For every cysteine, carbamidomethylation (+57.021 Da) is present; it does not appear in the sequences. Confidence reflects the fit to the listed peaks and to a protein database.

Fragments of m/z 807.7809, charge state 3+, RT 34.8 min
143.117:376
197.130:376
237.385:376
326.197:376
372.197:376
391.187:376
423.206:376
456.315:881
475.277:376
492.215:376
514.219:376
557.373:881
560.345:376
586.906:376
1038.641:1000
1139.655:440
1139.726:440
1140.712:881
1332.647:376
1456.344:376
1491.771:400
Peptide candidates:
* TYNYVDVSVAVATPTGLITPIVK - low, 60%
* anything else - low, 40%
Neutral mass: 2420.321 Da
Peak assignments: 456.315: y4; 557.373: y5; 1038.641: y10; 1139.726: y11

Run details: Sample conditions: organism: Schwanniomyces etchellsii; strain: CECT 11406; material: yeast cells. Protease: trypsin. Instrument for these spectra: TripleTOF 6600+.